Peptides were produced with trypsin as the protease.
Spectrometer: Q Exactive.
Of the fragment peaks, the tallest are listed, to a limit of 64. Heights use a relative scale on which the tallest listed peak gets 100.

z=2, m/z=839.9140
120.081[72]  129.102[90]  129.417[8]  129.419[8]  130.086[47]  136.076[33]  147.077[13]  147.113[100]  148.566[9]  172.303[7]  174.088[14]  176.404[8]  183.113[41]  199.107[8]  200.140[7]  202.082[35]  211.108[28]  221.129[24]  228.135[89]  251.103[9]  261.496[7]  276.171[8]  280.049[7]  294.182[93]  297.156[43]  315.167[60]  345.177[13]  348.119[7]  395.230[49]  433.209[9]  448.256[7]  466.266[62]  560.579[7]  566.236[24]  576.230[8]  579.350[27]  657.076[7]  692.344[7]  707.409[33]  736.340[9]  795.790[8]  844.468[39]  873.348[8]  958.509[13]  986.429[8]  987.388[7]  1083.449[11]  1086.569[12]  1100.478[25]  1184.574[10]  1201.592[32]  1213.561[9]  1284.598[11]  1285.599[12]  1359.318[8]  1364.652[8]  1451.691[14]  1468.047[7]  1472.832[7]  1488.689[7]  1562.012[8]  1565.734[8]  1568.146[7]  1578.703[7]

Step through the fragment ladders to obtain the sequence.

Precursor m/z 839.9140, charge 2+, neutral mass 1677.813 Da.

y series, read from the C-terminus, starting from water plus a proton (19.018):
y1 147.113: +128.095 = K
y2 294.182: +147.069 = F
y3 395.230: +101.048 = T
y4 466.266: +71.036 = A
y5 579.350: +113.084 = L/I
y6 707.409: +128.059 = Q
y7 844.468: +137.059 = H
y8 958.509: +114.041 = N
y9 1086.569: +128.060 = Q
y10 1201.592: +115.023 = D
y11 1364.652: +163.060 = Y
y12 1451.691: +87.039 = S
y13 1565.734: +114.043 = N
What is left from the last y ion to MH+: 113.09 = L/I

Reading the b ions from the N-terminus, with a proton (1.007) as the start:
b2 228.135: +227.128 = a gap that fits A + R, or L/I + N, or Q + V (order open)
b3 315.167: +87.032 = S
b 1100.478: +785.311 = unidentified residues
b 1213.561: +113.083 = L/I
b 1284.598: +71.037 = A
Last b -> MH+ - H2O (whole peptide): 376.21 = unidentified residues

For the matched peptide, INSYDQNHQIATFK, the calculated mass is 1677.811 Da. The ladders do not distinguish L from I.

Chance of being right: 99%
Interpreted peaks:
- 120.081: immonium F
- 129.102: y1-H2O
- 130.086: y1-NH3
- 136.076: immonium Y
- 147.113: y1
- 174.088: internal NS-CO
- 200.140: a2
- 202.082: internal NS
- 211.108: b2-NH3
- 228.135: b2
- 251.103: internal SY
- 276.171: y2-H2O
- 294.182: y2
- 297.156: b3-H2O
- 315.167: b3
- 395.230: y3
- 448.256: y4-H2O
- 466.266: y4
- 576.230: b5-NH3
- 579.350: y5
- 707.409: y6
- 844.468: y7
- 958.509: y8
- 1083.449: b9-NH3
- 1086.569: y9
- 1100.478: b9
- 1184.574: y10-NH3
- 1201.592: y10
- 1213.561: b10
- 1284.598: b11
- 1285.599: b11 isotope
- 1364.652: y11
- 1451.691: y12
- 1565.734: y13